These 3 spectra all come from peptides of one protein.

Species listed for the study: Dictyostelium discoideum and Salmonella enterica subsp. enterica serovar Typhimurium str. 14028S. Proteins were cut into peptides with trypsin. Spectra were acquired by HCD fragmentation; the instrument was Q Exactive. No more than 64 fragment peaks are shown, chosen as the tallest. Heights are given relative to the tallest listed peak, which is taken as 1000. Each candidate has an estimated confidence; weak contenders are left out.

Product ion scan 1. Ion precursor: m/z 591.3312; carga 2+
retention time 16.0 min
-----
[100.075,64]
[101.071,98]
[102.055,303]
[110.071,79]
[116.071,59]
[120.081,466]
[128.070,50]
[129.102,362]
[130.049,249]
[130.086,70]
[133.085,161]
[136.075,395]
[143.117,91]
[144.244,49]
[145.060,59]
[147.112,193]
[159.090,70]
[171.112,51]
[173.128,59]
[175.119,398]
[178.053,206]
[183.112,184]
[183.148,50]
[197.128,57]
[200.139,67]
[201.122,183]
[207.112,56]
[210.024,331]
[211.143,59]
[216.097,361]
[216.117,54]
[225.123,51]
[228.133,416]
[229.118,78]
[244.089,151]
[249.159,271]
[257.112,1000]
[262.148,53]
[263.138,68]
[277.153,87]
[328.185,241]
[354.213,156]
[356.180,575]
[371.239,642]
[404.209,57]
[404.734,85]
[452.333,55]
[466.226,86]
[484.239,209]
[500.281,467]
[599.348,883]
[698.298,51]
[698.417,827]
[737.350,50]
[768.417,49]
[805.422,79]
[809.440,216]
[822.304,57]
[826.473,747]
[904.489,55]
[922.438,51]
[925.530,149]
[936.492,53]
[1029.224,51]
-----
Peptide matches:
  (+27.99)-VEVQVVEPVR (very likely)
Fragment matches:
mz,ion
175.119,y1
371.239,y3
500.281,y4
599.348,y5
698.417,y6
826.473,y7
128.070,b1
257.112,b2
356.180,b3
484.239,b4
354.213,y3-17
809.440,y7-17
404.734,y7-18(2+)
466.226,b4-18
100.075,a1
229.118,a2
328.185,a3
197.128,int PV
200.139,int VQ-28
228.133,int VQ
101.071,Q immonium
102.055,E immonium

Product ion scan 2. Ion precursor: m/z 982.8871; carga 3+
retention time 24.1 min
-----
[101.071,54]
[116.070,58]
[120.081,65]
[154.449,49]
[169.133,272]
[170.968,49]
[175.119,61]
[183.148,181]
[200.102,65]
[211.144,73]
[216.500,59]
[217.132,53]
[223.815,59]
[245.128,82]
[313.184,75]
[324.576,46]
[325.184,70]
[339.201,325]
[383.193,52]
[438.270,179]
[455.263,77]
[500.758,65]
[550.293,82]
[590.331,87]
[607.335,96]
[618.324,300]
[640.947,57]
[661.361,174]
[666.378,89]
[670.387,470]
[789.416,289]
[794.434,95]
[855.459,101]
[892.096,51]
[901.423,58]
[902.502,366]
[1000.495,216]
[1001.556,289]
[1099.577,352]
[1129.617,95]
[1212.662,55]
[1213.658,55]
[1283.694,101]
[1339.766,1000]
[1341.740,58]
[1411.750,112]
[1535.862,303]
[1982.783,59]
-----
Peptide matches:
  PFPLYPGEVVIAQPVPLQVIQTNSALR (near certain)
Fragment matches:
mz,ion
175.119,y1
661.361,y6
789.416,y7
902.502,y8
1001.556,y9
1129.617,y10
1339.766,y12
670.387,y12(2+)
1535.862,y14
245.128,b2
455.263,b4
618.324,b5
1000.495,b9
1099.577,b10
1212.662,b11
1283.694,b12
1411.750,b13
217.132,a2
590.331,a5
183.148,int PL-28
200.102,int AQ
211.144,int PL
313.184,int IAQ
325.184,int QPV
339.201,int PLQ
383.193,int PGEV
438.270,int VPLQ
101.071,Q immonium
120.081,F immonium
1213.658,b11+i

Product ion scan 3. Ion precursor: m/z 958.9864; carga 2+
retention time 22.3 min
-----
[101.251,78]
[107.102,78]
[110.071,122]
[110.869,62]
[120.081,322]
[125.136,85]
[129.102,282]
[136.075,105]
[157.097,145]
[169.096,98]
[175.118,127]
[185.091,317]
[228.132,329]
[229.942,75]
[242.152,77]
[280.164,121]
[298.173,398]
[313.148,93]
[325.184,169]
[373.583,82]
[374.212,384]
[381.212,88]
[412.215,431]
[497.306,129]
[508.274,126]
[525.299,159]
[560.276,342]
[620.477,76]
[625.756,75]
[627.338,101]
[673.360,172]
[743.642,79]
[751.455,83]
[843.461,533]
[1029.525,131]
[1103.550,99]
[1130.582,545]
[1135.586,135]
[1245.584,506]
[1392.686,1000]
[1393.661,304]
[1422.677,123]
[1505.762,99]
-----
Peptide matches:
  SPLNLFDTAN(+0.98)GLIADAQR (near certain)
Fragment matches:
mz,ion
175.118,y1
374.212,y3
560.276,y5
673.360,y6
843.461,y8
1029.525,y10
1130.582,y11
1245.584,y12
1392.686,y13
1505.762,y14
185.091,b2
298.173,b3
412.215,b4
525.299,b5
280.164,b3-18
508.274,b5-17
157.097,a2
497.306,a5
228.132,int LN
325.184,int PLN
120.081,F immonium

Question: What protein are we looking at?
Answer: Major vault protein beta (mvpB, P54659, Dictyostelium discoideum).

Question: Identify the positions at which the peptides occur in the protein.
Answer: PFPLYPGEVVIAQPVPLQVIQTNSALR (100-126), VEVQVVEPVR (163-172), SPLNLFDTANGLIADAQR (823-840).

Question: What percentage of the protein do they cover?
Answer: 55 of its 846 residues (7%).